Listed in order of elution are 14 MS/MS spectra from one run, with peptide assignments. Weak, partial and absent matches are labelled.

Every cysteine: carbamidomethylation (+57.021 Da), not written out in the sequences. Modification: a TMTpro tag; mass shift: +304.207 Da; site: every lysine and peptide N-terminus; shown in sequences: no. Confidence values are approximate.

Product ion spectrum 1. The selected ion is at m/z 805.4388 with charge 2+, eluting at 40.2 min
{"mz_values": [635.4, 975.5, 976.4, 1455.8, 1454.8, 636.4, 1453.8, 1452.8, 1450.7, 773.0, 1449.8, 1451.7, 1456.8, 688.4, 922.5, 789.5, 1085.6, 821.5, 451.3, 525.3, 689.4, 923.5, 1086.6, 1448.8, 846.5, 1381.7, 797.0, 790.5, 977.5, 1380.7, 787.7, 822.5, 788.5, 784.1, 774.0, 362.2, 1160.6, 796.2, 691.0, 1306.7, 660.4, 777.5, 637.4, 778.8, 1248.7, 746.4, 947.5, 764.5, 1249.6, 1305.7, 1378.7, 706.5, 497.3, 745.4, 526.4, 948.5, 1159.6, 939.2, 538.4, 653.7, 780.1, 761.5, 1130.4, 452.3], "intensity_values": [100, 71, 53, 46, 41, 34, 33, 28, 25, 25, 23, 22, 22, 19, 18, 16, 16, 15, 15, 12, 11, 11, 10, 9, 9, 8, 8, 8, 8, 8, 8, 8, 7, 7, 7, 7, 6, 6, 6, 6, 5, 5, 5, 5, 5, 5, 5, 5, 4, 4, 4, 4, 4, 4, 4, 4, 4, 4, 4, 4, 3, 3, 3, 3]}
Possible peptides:
* GYYTGEPSK - 99%
Elemental formula: C61[13C]14H114N12[15N]4O22
Mass error: -0.9 ppm
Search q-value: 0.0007
Source protein: Glutathione S-transferase 3, mitochondrial (MGST3, O14880)
Measured neutral mass: 1608.863 Da
Fragment assignments:
y(1) +K: 451.3
y(2) +S: 538.4
y(3) +P: 635.4
y(4) +E: 764.5
y(5) +G: 821.5
y(6) +T: 922.5
y(7) +Y: 1085.6
y(8) +Y: 1248.7
b(1) +G: 362.2
b(2) +Y: 525.3
b(3) +Y: 688.4
b(4) +T: 789.5
b(5) +G: 846.5
b(6) +E: 975.5
b(8) +PS: 1159.6
y(4)-H2O: 746.4
a(2): 497.3
a(3): 660.4
a(4): 761.5
a(6): 947.5
y(1) isotope: 452.3
b(2) isotope: 526.4
y(3) isotope: 636.4
b(3) isotope: 689.4
b(4) isotope: 790.5
y(5) isotope: 822.5
y(6) isotope: 923.5
b(6) isotope: 976.4
y(7) isotope: 1086.6
y(8) isotope: 1249.6

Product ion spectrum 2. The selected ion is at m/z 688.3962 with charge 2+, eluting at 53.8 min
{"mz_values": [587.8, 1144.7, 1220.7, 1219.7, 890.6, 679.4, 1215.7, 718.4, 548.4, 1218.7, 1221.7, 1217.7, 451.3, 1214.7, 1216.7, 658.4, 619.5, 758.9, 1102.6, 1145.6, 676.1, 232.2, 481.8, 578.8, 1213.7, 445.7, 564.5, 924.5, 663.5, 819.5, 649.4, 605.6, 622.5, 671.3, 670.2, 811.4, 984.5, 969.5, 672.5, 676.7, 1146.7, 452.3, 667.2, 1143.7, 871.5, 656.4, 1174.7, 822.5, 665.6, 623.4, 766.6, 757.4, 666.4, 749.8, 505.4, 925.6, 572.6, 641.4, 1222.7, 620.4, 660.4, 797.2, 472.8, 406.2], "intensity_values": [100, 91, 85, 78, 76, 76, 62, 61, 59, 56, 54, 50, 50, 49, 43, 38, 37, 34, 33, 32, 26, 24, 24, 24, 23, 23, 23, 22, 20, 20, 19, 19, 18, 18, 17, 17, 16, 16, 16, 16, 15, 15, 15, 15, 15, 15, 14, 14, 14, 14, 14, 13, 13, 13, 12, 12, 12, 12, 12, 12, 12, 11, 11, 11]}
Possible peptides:
* SINVPTLDGR - 99%
Elemental formula: C53[13C]7H103N15[15N]2O19
Mass error: -1.0 ppm
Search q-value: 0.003
Source protein: DnaJ homolog subfamily B member 4 (DNAJB4, Q9UDY4)
Measured neutral mass: 1374.778 Da
Fragment assignments:
y(2) +GR: 232.2
y(6): 658.4
y(7) +V: 757.4
y(8) +N: 871.5
y(9) +I: 984.5
b(2) +SI: 505.4
b(3) +N: 619.5
b(4) +V: 718.4
b(8): 1144.7
parent-H2O++: 679.4
b(3) isotope: 620.4
b(8) isotope: 1145.6

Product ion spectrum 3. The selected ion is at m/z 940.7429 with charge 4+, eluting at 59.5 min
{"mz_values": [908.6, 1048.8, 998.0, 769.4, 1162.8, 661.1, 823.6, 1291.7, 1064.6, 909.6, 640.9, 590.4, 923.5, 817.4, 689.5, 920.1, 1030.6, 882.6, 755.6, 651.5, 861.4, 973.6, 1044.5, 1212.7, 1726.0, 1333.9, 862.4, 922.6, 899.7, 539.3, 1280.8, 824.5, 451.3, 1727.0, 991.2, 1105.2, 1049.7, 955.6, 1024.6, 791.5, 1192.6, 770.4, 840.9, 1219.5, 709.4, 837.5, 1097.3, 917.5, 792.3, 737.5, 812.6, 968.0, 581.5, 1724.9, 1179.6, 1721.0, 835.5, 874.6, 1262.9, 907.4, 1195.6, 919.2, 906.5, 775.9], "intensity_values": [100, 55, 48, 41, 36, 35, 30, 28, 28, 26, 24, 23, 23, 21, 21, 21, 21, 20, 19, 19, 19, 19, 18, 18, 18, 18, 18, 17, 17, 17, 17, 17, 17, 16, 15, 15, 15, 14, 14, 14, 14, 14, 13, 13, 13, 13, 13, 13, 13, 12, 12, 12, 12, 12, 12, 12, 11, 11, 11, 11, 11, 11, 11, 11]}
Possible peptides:
* IYQNIQDGSLDLN(+0.98)AAESGVQHKPSAPQGGR - 80%
* IYQNIQDGSLDLNAAESGVQ(+0.98)HKPSAPQGGR - 10%
Source protein: Ras-related protein Rab-14 (RAB14, P61106)
Measured neutral mass: 3758.942 Da
Fragment assignments (best match):
y(8): 769.4
y(15)++: 920.1
y(16)++ +A: 955.6
y(17)++ +A: 991.2
y(17)+++: 661.1
y(18)++ +N(+0.98): 1048.8
y(19)++ +L: 1105.2
y(20)++ +D: 1162.8
y(21)++ +L: 1219.5
y(22)++ +S: 1262.9
y(23)+++ +G: 861.4
y(24)+++ +D: 899.7
b(2) +IY: 581.5
b(3) +Q: 709.4
b(4) +N: 823.6
b(6) +IQ: 1064.6
b(7) +D: 1179.6
b(22)+++: 998.0
a(5): 908.6
y(8) isotope: 770.4
b(4) isotope: 824.5

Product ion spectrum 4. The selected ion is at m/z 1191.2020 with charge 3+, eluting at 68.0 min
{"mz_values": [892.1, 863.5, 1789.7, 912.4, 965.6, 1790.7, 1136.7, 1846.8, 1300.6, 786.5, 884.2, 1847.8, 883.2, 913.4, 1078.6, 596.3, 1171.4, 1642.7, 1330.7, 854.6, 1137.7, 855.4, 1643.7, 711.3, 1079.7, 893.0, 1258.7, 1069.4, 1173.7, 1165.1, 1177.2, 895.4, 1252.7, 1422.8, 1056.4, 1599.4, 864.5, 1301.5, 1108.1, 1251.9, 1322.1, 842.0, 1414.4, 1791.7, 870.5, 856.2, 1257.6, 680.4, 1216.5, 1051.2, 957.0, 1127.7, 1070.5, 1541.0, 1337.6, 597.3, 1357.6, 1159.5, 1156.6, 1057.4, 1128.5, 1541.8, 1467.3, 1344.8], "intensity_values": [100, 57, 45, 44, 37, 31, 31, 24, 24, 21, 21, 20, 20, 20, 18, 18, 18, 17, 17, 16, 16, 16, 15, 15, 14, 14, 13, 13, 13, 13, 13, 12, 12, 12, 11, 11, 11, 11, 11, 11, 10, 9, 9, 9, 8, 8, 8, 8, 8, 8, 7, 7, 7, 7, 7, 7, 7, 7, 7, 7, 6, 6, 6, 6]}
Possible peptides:
* GGNFGFGDSRGGGGNFGPGPGSN(+0.98)FRGGSDGYGSGR selected as M+1 - 50%
* GGNFGFGDSRGGGGN(+0.98)FGPGPGSNFRGGSDGYGSGR selected as M+1 - 30%
Source protein: Heterogeneous nuclear ribonucleoproteins A2/B1 (HNRNPA2B1, P22626)
Measured neutral mass: 3570.584 Da (M+1 peak)
Fragment assignments (best match):
y(6): 596.3
y(7) +D: 711.3
y(9) +GS: 855.4
y(10) +G: 912.4
y(16)++: 786.5
y(18)++ +PG: 863.5
y(19)++ +G: 892.1
y(20)++ +F: 965.6
y(22)++ +GN: 1051.2
y(24)++ +GG: 1108.1
y(25)++ +G: 1136.7
b(4): 680.4
b(8): 1056.4
b(24)++: 1251.9
y(25)-H2O++: 1127.7
b(16)++ or y(10)-NH3: 895.4
y(6) isotope: 597.3
y(9) isotope: 856.2
y(10) isotope: 913.4
b(8) isotope: 1057.4

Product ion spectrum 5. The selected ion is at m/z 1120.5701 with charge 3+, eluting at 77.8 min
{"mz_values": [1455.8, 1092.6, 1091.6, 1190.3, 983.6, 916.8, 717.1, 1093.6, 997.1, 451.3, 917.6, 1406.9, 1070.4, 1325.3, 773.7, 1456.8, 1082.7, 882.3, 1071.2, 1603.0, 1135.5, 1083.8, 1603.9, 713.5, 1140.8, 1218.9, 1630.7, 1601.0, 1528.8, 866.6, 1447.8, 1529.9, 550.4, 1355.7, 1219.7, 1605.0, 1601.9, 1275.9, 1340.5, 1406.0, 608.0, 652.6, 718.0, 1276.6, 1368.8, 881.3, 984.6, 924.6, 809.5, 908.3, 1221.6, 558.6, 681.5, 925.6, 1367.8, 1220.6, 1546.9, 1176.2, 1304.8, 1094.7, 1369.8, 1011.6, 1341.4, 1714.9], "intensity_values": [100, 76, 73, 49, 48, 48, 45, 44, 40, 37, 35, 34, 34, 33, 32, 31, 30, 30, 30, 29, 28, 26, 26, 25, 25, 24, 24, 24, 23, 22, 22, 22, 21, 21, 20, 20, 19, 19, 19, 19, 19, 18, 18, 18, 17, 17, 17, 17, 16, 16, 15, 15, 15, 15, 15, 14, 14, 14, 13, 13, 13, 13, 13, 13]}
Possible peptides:
* AYHEQLSVAEITN(+0.98)ACFEPANQMVK - 35%
* AYHEQLSVAEITNACFEPAN(+0.98)QMVK - 25%
* AYHEQ(+0.98)LSVAEITNACFEPANQMVK - 15%
Measured neutral mass: 3358.688 Da
Fragment assignments (best match):
y(1) +K: 451.3
y(2) +V: 550.4
y(3) +M: 681.5
y(4) +Q: 809.5
y(7) +PAN: 1091.6
y(9) +FE: 1367.8
b(9)++: 652.6
b(10)++ +E: 717.1
b(11)++ +I: 773.7
b(13)++ +TN(+0.98): 881.3
b(14)++ +A: 916.8
b(15)++ +C: 997.1
b(16)++ +F: 1070.4
b(17)++ +E: 1135.5
b(19)++ +PA: 1218.9
b(20)++ +N: 1276.6
b(21)++ +Q: 1340.5
b(22)++ +M: 1406.0
b(11)-NH3: 1528.8
y(13)++ or b(14)-H2O++: 908.3
b(11)-NH3 isotope: 1529.9

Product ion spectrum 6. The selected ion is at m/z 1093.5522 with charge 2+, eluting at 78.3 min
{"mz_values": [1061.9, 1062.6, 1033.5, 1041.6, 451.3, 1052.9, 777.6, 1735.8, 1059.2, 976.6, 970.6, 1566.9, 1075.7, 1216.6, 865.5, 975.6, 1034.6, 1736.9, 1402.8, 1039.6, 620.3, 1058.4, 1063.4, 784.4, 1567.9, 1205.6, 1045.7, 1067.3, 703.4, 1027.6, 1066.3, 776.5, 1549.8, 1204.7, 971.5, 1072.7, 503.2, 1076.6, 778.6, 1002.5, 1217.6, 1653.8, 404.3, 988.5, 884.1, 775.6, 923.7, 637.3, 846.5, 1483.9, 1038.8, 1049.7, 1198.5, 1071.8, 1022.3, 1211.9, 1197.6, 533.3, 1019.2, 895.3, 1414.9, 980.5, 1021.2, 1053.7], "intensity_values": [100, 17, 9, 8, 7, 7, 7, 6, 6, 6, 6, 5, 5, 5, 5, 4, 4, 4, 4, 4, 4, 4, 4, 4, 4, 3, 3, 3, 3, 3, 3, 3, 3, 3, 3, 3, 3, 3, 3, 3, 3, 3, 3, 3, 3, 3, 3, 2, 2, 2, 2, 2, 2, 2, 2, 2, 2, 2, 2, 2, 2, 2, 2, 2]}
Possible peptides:
* AVCM(+15.99)LSN(+0.98)TTAIAEAWAR - 30%
Measured neutral mass: 2185.090 Da
Fragment assignments:
y(4): 503.2
y(6) +AE: 703.4
y(9) +TAI: 988.5
y(11) +N(+0.98)T: 1204.7
y(14)++ +M(+15.99)LS: 776.5
b(5): 895.3
b(8) +SN(+0.98)T: 1198.5
b(11) +TAI: 1483.9
y(9)-H2O: 970.6

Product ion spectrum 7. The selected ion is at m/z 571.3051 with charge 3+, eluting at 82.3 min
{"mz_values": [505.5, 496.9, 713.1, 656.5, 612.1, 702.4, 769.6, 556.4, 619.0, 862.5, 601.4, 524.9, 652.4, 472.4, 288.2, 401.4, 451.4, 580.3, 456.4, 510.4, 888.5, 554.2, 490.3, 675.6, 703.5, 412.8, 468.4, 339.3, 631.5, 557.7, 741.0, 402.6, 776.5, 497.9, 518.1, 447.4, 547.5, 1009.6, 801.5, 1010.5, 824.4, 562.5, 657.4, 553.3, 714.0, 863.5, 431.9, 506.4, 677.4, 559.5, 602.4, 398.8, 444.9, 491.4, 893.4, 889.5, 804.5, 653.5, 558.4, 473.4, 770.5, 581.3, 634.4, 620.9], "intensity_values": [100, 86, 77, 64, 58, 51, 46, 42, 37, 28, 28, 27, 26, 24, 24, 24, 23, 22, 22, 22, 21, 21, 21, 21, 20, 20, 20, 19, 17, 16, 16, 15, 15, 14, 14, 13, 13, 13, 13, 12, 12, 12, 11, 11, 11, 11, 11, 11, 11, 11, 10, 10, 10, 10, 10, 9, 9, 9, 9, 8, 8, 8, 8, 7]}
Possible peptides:
* CDPFSVTEALIR - 99%
Elemental formula: C69[13C]7H123N17[15N]2O23S
Mass error: -0.0 ppm
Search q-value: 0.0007
Source protein: Glutamine synthetase (GLUL, P15104)
Measured neutral mass: 1710.893 Da
Fragment assignments:
y(2) +IR: 288.2
y(3) +L: 401.4
y(4) +A: 472.4
y(5) +E: 601.4
y(6) +T: 702.4
y(7) +V: 801.5
y(8) +S: 888.5
y(8)++: 444.9
b(2) +CD: 580.3
b(3) +P: 677.4
b(4) +F: 824.4
b(6)++ +SV: 505.5
b(7)++ +T: 556.4
b(8)++ +E: 620.9
b(9)++ +A: 656.5
b(10)++ +L: 713.1
b(11)++ +I: 769.6
b(5)-H2O: 893.4
b(6)-H2O++: 496.9
b(7)-H2O++: 547.5
b(8)-H2O++: 612.1
y(4) isotope: 473.4
b(2) isotope: 581.3
y(5) isotope: 602.4
y(6) isotope: 703.5
y(8) isotope: 889.5

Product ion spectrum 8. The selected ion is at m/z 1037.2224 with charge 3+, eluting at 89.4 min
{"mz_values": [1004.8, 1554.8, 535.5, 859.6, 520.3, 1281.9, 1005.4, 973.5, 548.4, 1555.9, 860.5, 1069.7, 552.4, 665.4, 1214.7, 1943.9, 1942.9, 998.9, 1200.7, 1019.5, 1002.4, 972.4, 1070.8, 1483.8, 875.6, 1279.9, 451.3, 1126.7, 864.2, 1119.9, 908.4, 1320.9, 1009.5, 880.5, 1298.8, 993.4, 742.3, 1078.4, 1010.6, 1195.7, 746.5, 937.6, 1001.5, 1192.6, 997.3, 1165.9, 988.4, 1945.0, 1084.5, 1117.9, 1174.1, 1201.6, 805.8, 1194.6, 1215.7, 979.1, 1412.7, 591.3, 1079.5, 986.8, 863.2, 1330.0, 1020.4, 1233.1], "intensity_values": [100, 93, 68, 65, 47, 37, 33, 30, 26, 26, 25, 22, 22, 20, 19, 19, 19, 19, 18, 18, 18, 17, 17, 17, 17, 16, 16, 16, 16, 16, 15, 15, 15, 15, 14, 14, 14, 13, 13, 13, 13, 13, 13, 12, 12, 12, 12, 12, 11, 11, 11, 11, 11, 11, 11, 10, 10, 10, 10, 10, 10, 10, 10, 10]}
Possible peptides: unassigned
Measured neutral mass: 3108.645 Da

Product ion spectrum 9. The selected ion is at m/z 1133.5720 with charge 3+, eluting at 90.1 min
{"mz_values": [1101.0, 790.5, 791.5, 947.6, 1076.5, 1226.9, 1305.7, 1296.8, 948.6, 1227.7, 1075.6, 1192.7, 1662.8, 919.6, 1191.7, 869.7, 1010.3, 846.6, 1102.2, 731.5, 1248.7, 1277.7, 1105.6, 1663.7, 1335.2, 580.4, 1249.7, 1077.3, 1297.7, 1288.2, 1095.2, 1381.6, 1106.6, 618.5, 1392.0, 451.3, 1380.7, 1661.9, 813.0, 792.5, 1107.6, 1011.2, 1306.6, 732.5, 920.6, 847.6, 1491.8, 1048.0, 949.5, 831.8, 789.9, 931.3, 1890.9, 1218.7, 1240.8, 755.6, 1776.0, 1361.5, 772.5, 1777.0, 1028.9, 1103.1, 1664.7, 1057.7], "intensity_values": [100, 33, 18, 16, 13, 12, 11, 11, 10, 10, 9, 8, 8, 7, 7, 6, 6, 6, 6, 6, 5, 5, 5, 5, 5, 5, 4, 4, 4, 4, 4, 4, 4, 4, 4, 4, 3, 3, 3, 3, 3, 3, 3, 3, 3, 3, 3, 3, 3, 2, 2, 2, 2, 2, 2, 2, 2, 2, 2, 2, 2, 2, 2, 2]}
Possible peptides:
* LTVIDTPGFGDQINNEN(+0.98)CWEPIEK - 50%
* LTVIDTPGFGDQIN(+0.98)NENCWEPIEK - 20%
* LTVIDTPGFGDQINN(+0.98)ENCWEPIEK - 20%
Source protein: Neuronal-specific septin-3 (SEPTIN3, Q9UH03)
Measured neutral mass: 3397.694 Da
Fragment assignments (best match):
y(1) +K: 451.3
y(2) +E: 580.4
y(4) +PI: 790.5
y(5) +E: 919.6
y(6) +W: 1105.6
y(8) +N(+0.98)C: 1380.7
y(15)++: 1076.5
y(18)++ +PGF: 1226.9
b(3) +LTV: 618.5
b(4) +I: 731.5
b(5) +D: 846.6
b(6) +T: 947.6
b(9) +PGF: 1248.7
b(10) +G: 1305.7
b(13) +DQI: 1661.9
b(14) +N: 1776.0
b(16)++ +NE: 1010.3
b(19)++ +N(+0.98)CW: 1240.8
b(4) isotope: 732.5
y(4) isotope: 791.5
b(5) isotope: 847.6
y(5) isotope: 920.6
b(6) isotope: 948.6
y(6) isotope: 1106.6
b(9) isotope: 1249.7
b(10) isotope: 1306.6
b(14) isotope: 1777.0

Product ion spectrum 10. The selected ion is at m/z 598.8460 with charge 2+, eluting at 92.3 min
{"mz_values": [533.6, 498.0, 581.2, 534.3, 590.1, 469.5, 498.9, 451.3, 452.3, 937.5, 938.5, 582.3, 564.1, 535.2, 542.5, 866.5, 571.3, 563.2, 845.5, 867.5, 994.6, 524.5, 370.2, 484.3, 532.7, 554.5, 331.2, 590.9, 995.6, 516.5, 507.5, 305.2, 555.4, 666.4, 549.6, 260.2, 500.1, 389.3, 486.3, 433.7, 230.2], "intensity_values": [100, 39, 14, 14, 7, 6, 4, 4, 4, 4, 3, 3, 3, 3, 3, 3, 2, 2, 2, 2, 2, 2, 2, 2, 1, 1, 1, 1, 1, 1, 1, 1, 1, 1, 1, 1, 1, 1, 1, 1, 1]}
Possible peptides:
* VDFSLAGAL - 75%
Measured neutral mass: 1195.677 Da
Fragment assignments:
b(5): 866.5
b(6) +A: 937.5
parent-H2O++: 590.1

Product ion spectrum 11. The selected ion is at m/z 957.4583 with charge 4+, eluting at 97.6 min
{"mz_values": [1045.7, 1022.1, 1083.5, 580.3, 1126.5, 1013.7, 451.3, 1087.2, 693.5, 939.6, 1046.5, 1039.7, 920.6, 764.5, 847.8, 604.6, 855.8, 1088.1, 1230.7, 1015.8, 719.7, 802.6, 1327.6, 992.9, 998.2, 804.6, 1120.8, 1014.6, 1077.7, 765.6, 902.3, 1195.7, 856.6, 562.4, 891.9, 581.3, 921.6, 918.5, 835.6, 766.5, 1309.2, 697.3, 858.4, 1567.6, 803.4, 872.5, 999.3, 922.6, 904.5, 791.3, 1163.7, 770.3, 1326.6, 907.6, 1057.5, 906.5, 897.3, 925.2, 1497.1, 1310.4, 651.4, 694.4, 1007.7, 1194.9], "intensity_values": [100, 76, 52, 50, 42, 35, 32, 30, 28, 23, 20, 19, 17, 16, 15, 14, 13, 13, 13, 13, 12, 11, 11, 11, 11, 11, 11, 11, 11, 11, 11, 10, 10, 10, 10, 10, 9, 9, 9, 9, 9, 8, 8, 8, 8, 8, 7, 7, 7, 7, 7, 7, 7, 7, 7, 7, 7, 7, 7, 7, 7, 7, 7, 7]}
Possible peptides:
* AFVHWYVGEGMEEGEFSEAR(+0.98)EDMAALEK - 85%
Elemental formula: C158[13C]14H254N36[15N]4O54S2
Mass error: -2.9 ppm
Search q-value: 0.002
Measured neutral mass: 3825.804 Da
Fragment assignments:
y(1) +K: 451.3
y(2) +E: 580.3
y(3) +L: 693.5
y(4) +A: 764.5
y(5) +A: 835.6
b(7)++: 604.6
b(9)++ +GE: 697.3
b(11)++ +GM: 791.3
b(13)++ +EE: 920.6
b(15)++ +GE: 1013.7
b(16)++ +F: 1087.2
b(18)++ +SE: 1194.9
b(19)++ +A: 1230.7
b(20)++ +R(+0.98): 1309.2
b(23)++ +EDM: 1497.1
b(23)+++: 998.2
b(24)+++ +A: 1022.1
b(25)+++ +A: 1045.7
b(26)+++ +L: 1083.5
b(27)+++ +E: 1126.5
y(2)-H2O: 562.4
b(25)++ or y(11): 1567.6
y(2) isotope: 581.3
y(3) isotope: 694.4

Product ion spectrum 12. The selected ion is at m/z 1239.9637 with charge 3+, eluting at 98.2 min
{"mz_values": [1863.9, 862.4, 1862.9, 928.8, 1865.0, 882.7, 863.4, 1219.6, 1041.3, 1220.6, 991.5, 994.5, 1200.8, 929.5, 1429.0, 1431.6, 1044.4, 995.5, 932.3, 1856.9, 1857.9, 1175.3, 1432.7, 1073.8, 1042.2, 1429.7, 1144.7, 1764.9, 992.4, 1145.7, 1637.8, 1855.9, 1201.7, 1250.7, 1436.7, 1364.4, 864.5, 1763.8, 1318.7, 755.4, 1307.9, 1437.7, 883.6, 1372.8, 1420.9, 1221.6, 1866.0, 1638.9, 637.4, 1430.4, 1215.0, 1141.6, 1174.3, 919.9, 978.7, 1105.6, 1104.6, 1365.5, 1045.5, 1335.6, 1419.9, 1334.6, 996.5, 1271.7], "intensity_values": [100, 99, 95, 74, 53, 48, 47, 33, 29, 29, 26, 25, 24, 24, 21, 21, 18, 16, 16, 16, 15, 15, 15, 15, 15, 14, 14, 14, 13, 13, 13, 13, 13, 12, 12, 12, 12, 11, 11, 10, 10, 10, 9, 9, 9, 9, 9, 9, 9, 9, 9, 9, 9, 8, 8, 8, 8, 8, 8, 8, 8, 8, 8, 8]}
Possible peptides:
* INVYYNEATGGNYVPR(+0.98)AVLVDLEPGTMDSVR - 40%
Measured neutral mass: 3716.869 Da
Fragment assignments:
y(8): 862.4
y(9) +E: 991.5
y(10) +L: 1104.6
y(11) +D: 1219.6
y(12) +V: 1318.7
y(13) +L: 1431.6
y(17): 1855.9
y(17)++: 928.8
b(8): 1271.7
b(9) +T: 1372.8
b(10) +G: 1429.7
b(13) +GNY: 1763.8
b(13)++: 882.7
b(14) +V: 1862.9
b(21)++: 1307.9
b(22)++ +L: 1364.4
b(23)++ +E: 1429.0
b(23)-H2O++: 1419.9
a(5): 929.5
b(19)++ or b(7): 1200.8
y(8) isotope: 863.4
y(9) isotope: 992.4
y(11) isotope: 1220.6
y(13) isotope: 1432.7
b(13) isotope: 1764.9
y(17) isotope: 1856.9
b(14) isotope: 1863.9

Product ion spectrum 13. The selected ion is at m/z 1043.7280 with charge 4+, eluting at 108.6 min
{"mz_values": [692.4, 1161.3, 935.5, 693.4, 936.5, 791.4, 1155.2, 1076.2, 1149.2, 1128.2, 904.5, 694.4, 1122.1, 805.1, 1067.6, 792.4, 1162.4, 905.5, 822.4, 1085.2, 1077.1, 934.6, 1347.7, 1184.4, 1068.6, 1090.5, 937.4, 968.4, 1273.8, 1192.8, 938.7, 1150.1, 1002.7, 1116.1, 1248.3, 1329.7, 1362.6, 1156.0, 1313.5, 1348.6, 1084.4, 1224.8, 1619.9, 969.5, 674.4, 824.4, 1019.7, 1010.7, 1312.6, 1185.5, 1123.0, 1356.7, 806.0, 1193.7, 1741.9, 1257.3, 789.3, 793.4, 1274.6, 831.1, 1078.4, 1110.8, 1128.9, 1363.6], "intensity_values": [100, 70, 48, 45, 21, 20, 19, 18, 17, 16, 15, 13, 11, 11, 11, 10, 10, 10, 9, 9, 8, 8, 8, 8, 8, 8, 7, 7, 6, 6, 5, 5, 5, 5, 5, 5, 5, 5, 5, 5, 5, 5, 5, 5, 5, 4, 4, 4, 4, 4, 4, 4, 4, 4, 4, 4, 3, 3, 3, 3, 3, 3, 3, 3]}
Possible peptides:
* CVEELPEWNFDGSSTLQSEGSN(+0.98)SDMYLVPAAMFR - 40%
* CVEELPEWN(+0.98)FDGSSTLQSEGSNSDMYLVPAAMFR - 20%
* CVEELPEWNFDGSSTLQ(+0.98)SEGSNSDMYLVPAAMFR - 10%
Measured neutral mass: 4170.883 Da
Fragment assignments (best match):
y(6): 692.4
y(7) +V: 791.4
y(8) +L: 904.5
y(9) +Y: 1067.6
y(18)++: 1002.7
b(4): 822.4
b(5) +L: 935.5
b(8) +PEW: 1347.7
b(10)++ +NF: 805.1
b(13)++ +DGS: 934.6
b(16)++ +STL: 1085.2
b(17)++ +Q: 1149.2
b(18)++ +S: 1192.8
b(19)++ +E: 1257.3
b(8)-H2O: 1329.7
y(7) isotope: 792.4
y(8) isotope: 905.5
b(5) isotope: 936.5
y(9) isotope: 1068.6
b(8) isotope: 1348.6

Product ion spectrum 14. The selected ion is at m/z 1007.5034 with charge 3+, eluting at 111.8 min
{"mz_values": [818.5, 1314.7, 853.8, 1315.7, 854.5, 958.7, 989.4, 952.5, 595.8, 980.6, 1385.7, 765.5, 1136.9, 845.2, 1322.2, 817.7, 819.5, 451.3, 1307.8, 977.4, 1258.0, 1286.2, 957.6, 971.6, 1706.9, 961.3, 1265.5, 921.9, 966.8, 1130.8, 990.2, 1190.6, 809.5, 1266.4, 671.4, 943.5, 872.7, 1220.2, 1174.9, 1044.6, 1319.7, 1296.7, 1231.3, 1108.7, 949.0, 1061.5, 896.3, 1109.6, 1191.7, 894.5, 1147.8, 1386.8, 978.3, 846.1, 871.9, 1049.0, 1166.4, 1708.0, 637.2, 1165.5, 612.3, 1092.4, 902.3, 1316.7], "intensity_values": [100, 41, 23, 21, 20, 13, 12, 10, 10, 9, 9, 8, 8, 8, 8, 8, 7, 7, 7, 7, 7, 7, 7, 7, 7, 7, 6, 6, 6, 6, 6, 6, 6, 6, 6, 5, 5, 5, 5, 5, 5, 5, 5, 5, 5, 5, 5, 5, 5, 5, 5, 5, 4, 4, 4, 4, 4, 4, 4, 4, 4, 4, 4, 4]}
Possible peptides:
* NVSTGDVNVEMNAAPGVDLTQLLNNM - 60%
Measured neutral mass: 3019.488 Da
Fragment assignments:
y(9): 1061.5
y(12) +PGV: 1314.7
y(13) +A: 1385.7
b(7): 977.4
b(9) +NV: 1190.6
b(9)++: 595.8
b(10) +E: 1319.7
b(13)++ +MNA: 818.5
b(14) +A: 1706.9
b(14)++: 853.8
b(17)++ +PGV: 980.6
b(23)++: 1322.2
y(9)-NH3: 1044.6
y(12)-H2O: 1296.7
b(14)-H2O++: 845.2
b(7) isotope: 978.3
b(9) isotope: 1191.7
y(12) isotope: 1315.7
y(13) isotope: 1386.8
b(14) isotope: 1708.0

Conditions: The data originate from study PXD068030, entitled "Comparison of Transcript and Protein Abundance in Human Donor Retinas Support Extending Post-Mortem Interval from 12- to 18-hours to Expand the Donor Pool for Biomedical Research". The sample derives from Homo sapiens. Conditions of this sample: material: retina (macular punch inferior to fovea); mixed in multiplex: post-mortem interval 12 h and 18 h, 7 donors; fraction: high pH fraction 26% acetonitrile. Peptides were produced with trypsin as the protease. The measurements used Orbitrap Eclipse as the mass spectrometer and CID for fragmentation. MS2 resolution: low (0.5 m/z tolerance).